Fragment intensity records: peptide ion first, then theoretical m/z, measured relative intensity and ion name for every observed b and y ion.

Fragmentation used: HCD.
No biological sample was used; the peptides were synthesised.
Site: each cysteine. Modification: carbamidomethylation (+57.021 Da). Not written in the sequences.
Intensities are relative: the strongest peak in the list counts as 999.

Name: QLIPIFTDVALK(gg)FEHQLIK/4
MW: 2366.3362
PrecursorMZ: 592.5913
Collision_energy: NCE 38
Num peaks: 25
147.113 569 y(1)
242.150 709 b(2)
260.197 380 y(2)
355.234 949 b(3)
373.281 180 y(3)
384.224 50 y(6)^2+
452.287 480 b(4)
501.340 230 y(4)
565.371 509 b(5)
578.827 390 y(8)^2+
635.369 490 y(9)^2+
638.398 370 y(5)
665.695 60 b(16)^3+
670.888 769 y(10)^2+
712.439 180 b(6)
720.422 230 y(11)^2+
767.441 300 y(6)
777.936 290 y(12)^2+
828.459 280 y(13)^2+
901.994 180 y(14)^2+
914.509 999 y(7)
928.514 50 b(8)
1156.647 539 y(8)
1269.731 240 y(9)
1340.769 270 y(10)

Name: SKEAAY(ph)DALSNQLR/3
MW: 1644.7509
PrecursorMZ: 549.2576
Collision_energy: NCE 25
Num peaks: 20
175.119 80 y(1)
216.134 20 b(2)
265.656 20 y(4)^2+
288.203 60 y(2)
309.172 60 y(5)^2+
365.714 60 y(6)^2+
416.262 90 y(3)
423.157 90 b(7)^2+
458.676 110 b(8)^2+
487.251 50 b(5)
515.218 20 b(9)^2+
530.305 260 y(4)
558.734 50 b(10)^2+
617.337 999 y(5)
679.785 10 b(12)^2+
730.281 50 b(6)
730.421 130 y(6)
845.308 180 b(7)
916.345 539 b(8)
1029.429 60 b(9)

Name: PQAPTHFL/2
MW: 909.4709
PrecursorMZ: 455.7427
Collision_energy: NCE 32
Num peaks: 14
132.102 180 y(1)
226.119 999 b(2)
279.170 440 y(2)
297.156 500 b(3)
316.661 629 b(6)^2+
390.195 110 b(7)^2+
394.208 40 b(4)
416.229 559 y(3)
495.256 360 b(5)
517.277 140 y(4)
614.330 579 y(5)
632.315 330 b(6)
685.367 519 y(6)
813.425 130 y(7)

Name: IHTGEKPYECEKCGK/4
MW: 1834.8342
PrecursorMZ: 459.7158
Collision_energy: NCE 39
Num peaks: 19
147.113 380 y(1)
204.134 330 y(2)
251.150 999 b(2)
352.198 120 b(3)
364.165 869 y(3)
390.835 160 y(9)^3+
391.170 280 y(6)^2+
409.219 70 b(4)
455.691 90 y(7)^2+
492.260 480 y(4)
537.223 340 y(8)^2+
585.750 559 y(9)^2+
621.302 230 y(5)
649.797 60 y(10)^2+
742.829 40 y(12)^2+
781.333 500 y(6)
910.376 380 y(7)
1073.439 290 y(8)
1170.492 230 y(9)

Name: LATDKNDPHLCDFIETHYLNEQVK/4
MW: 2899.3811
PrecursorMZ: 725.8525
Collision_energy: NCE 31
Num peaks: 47
147.113 200 y(1)
185.128 180 b(2)
246.181 90 y(2)
286.176 40 b(3)
374.240 40 y(3)
401.203 60 b(4)
428.214 20 b(8)^2+
496.743 50 b(9)^2+
503.282 40 y(4)
515.769 140 y(8)^2+
529.298 50 b(5)
566.293 160 y(9)^2+
617.325 120 y(5)
630.815 20 y(10)^2+
633.301 20 b(11)^2+
643.341 50 b(6)
669.979 20 b(17)^3+
682.663 250 y(16)^3+
687.357 30 y(11)^2+
690.814 50 b(12)^2+
715.014 779 y(17)^3+
724.334 40 b(18)^3+
730.409 200 y(6)
758.368 999 b(7)
760.891 70 y(12)^2+
764.348 70 b(13)^2+
791.371 30 y(19)^3+
800.043 10 b(20)^3+
820.891 80 b(14)^2+
834.069 40 y(20)^3+
843.057 20 b(21)^3+
855.421 30 b(8)
872.411 30 y(21)^3+
885.412 120 b(15)^2+
893.473 330 y(7)
898.420 160 y(14)^2+
906.094 50 y(22)^3+
929.773 20 y(23)^3+
935.936 40 b(16)^2+
954.962 240 y(15)^2+
992.480 20 b(9)
1023.491 30 y(16)^2+
1030.532 100 y(8)
1072.017 40 y(17)^2+
1085.997 10 b(18)^2+
1131.579 60 y(9)
1260.622 60 y(10)

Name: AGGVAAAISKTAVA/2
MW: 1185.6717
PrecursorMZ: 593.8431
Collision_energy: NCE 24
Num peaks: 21
129.066 40 b(2)
186.087 280 b(3)
189.123 569 y(2)
285.156 569 b(4)
356.193 569 b(5)
427.230 579 b(6)
464.267 200 b(11)^2+
489.303 260 y(5)
498.267 619 b(7)
499.785 579 b(12)^2+
549.319 679 b(13)^2+
576.335 679 y(6)
611.351 370 b(8)
689.419 629 y(7)
698.383 180 b(9)
760.456 729 y(8)
826.478 120 b(10)
831.493 729 y(9)
902.531 739 y(10)
927.526 190 b(11)
998.563 999 b(12)

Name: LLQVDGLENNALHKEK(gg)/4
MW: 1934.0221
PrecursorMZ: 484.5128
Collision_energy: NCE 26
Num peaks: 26
227.175 120 b(2)
261.156 60 y(1)
328.180 20 y(4)^2+
355.234 150 b(3)
384.722 20 y(5)^2+
390.198 20 y(2)
399.539 20 y(9)^3+
420.240 40 y(6)^2+
454.302 50 b(4)
456.241 30 y(11)^3+
477.262 100 y(7)^2+
494.583 10 y(12)^3+
518.293 70 y(3)
534.283 599 y(8)^2+
569.329 30 b(5)
570.292 90 y(14)^3+
598.805 999 y(9)^2+
607.987 20 y(15)^3+
626.351 240 b(6)
655.352 200 y(4)
683.857 190 y(11)^2+
739.435 40 b(7)
741.371 130 y(12)^2+
768.436 50 y(5)
790.905 50 y(13)^2+
839.473 30 y(6)

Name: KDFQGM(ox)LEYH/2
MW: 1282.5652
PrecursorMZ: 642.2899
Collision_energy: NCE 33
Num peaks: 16
156.077 999 y(1)
244.129 80 b(2)
319.140 250 y(2)
391.198 40 b(3)
447.195 20 y(7)^2+
448.183 70 y(3)
519.256 20 b(4)
561.267 40 y(4)
708.302 10 y(5)
723.313 20 b(6)
765.324 60 y(6)
836.397 20 b(7)
965.440 30 b(8)
1040.451 30 y(8)
1128.503 20 b(9)
1155.478 20 y(9)

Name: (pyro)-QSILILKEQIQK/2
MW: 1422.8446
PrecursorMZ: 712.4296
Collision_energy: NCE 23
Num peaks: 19
147.113 340 y(1)
275.171 320 y(2)
312.155 60 b(3)
388.255 120 y(3)
425.239 999 b(4)
500.314 160 y(8)^2+
516.314 120 y(4)
538.324 739 b(5)
556.856 190 y(9)^2+
575.348 90 b(10)^2+
645.357 270 y(5)
651.408 240 b(6)
773.452 480 y(6)
886.536 939 y(7)
908.545 110 b(8)
999.620 330 y(8)
1036.604 170 b(9)
1149.688 250 b(10)
1277.746 120 b(11)

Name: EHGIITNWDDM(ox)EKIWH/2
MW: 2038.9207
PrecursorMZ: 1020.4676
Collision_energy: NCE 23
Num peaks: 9
156.077 999 y(1)
267.109 666 b(2)
342.156 999 y(2)
437.214 666 b(4)
550.298 666 b(5)
887.417 999 y(14)^2+
942.933 999 b(15)^2+
955.946 333 y(15)^2+
1490.637 666 y(11)

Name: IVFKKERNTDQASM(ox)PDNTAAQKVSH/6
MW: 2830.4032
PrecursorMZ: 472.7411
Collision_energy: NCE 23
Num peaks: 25
156.077 270 y(1)
213.160 140 b(2)
243.109 90 y(2)
335.188 40 y(6)^2+
342.177 60 y(3)
370.706 120 y(7)^2+
389.863 300 y(11)^3+
411.231 60 b(10)^3+
421.230 170 y(8)^2+
438.875 30 y(12)^3+
453.917 210 b(11)^3+
477.597 180 b(12)^3+
478.251 639 y(9)^2+
506.607 200 b(13)^3+
535.765 90 y(10)^2+
555.619 110 b(14)^3+
584.291 999 y(11)^2+
598.331 50 y(5)
616.343 70 b(10)^2+
669.368 110 y(6)
680.373 140 b(11)^2+
715.891 170 b(12)^2+
740.405 70 y(7)
759.407 60 b(13)^2+
832.925 20 b(14)^2+

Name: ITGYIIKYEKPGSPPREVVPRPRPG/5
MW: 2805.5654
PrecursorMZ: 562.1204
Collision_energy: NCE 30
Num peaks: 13
173.092 107 y(2)
215.139 357 b(2)
435.224 178 b(4)
439.272 107 y(8)^2+
533.302 642 y(15)^3+
548.308 71 b(5)
576.001 285 y(16)^3+
619.015 285 y(17)^3+
673.369 999 y(18)^3+
716.068 714 y(19)^3+
753.762 392 y(20)^3+
791.457 107 y(21)^3+
799.450 143 y(15)^2+

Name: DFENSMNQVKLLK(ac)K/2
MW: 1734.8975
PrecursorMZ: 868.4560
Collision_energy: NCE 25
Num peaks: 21
147.113 320 y(1)
263.103 160 b(2)
317.218 999 y(2)
392.145 100 b(3)
430.302 180 y(3)
506.188 110 b(4)
543.386 290 y(4)
593.220 310 b(5)
671.481 450 y(5)
672.887 450 y(11)^2+
737.408 549 y(12)^2+
770.550 310 y(6)
795.403 150 b(13)^2+
810.943 709 y(13)^2+
1012.651 470 y(8)
1065.431 160 b(9)
1143.692 280 y(9)
1230.724 120 y(10)
1306.610 150 b(11)
1419.694 370 b(12)
1589.799 110 b(13)